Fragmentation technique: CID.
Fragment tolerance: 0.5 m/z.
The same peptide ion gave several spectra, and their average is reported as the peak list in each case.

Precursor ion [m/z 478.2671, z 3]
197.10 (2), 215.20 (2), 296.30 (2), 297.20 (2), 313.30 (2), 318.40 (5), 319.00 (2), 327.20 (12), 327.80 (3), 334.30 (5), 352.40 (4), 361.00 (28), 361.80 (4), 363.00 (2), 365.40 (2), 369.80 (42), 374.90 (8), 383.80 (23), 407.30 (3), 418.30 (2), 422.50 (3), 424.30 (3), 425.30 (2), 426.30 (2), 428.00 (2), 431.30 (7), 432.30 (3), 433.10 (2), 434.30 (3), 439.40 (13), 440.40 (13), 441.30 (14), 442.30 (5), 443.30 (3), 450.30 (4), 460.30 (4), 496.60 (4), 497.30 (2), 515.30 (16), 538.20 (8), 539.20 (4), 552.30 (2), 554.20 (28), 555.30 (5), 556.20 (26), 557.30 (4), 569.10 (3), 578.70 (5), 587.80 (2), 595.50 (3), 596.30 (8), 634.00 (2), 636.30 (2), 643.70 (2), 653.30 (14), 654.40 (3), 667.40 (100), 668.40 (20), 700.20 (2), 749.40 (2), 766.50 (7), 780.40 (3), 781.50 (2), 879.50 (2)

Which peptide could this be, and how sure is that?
{"QIAENPILLYMK": "very strong"}

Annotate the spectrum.
* 441.30 = y3
* 554.20 = y4
* 667.40 = y5
* 780.40 = y6
* 439.40 = y7^2+
* 596.30 = y10^2+
* 313.30 = b3
* 556.20 = b5
* 653.30 = b6
* 327.20 = b6^2+
* 766.50 = b7
* 383.80 = b7^2+
* 879.50 = b8
* 538.20 = b5-18
* 555.30 = y4 iso1
* 557.30 = b5 iso1
* 654.40 = b6 iso1
* 668.40 = y5 iso1
* 781.50 = y6 iso1

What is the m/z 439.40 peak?
The peak at m/z 439.40 is assigned to y7^2+, which represents the last 7 residues (PILLYMK), charge 2+.

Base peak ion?
mz=667.40; ion=y5; description=the last 5 residues (LLYMK), charge 1+

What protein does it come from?
Glutaredoxin 4 (grxD, P0AC69), residues 11 to 22.

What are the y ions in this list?
y3, y4, y5, y6, y7 and y10.